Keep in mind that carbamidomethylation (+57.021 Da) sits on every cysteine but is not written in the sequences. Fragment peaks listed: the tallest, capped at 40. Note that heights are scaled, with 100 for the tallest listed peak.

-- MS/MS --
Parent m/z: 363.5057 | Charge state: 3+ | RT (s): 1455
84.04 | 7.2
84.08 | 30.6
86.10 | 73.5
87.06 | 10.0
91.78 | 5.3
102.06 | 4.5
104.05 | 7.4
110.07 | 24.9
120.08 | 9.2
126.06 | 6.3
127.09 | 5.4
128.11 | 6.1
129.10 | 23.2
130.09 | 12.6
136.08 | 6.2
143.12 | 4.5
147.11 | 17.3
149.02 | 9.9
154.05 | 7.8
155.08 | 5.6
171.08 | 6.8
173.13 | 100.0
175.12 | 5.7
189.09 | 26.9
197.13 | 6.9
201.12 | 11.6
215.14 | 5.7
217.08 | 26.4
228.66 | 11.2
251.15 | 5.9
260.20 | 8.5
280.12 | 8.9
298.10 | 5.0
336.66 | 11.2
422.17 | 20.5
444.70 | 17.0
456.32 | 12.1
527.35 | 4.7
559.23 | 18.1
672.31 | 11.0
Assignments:
| m/z | ion |
|---|---|
| 147.11 | y1+ +K |
| 422.17 | y3+ +CD |
| 559.23 | y4+ +H |
| 280.12 | y4++ |
| 672.31 | y5+ +L |
| 336.66 | y5++ |
| 444.70 | y7++ +SE |
| 201.12 | b2+ +SL |
| 129.10 | y1-H2O+ |
| 130.09 | y1-NH3+ |
| 173.13 | a2+ |
| 189.09 | internal SE-CO |
| 217.08 | internal SE |
| 251.15 | internal LH |
| 298.10 | internal HC |
| 84.04 | imm. E-H2O |
| 84.08 | imm. K-NH3 |
| 86.10 | imm. L/I |
| 102.06 | imm. E |
| 110.07 | imm. H |
Top hit: SLSELHCDK
Estimated confidence: 99%
Mods: only the fixed ones
Elemental formula: C44H73N13O17S
Calculated mass: 1087.4968 Da
Precursor mass error: -1.4 ppm
Cleavages seen: 5 of 8
Termini: one end was not made by the enzyme
Residues the ladder does not order: S1-L2, S3-E4, C7-D8

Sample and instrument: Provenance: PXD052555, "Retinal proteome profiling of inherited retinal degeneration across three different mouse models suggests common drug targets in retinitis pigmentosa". In terms of species, the sample is from Mus musculus. Retinal proteomes of inherited retinal degeneration mouse models were compared with age- and sex-matched wild-type mice to find shared disease pathways and possible drug targets in retinitis pigmentosa. This set holds the rd10 cohort reared in darkness to postnatal day 28, then moved to cyclic light and sampled at postnatal day 38, with 6 rd10 and 6 wild-type retinas analysed by data-dependent acquisition. Sample details: material: retina; genotype: Pde6b rd10 homozygous; health: retinitis pigmentosa model; time: postnatal day 38; setting: dark rearing to postnatal day 28, then cyclic light rearing for 9 days; sex: male. Peptides were produced with trypsin as the protease. MS instrument: Q Exactive | fragmentation: HCD.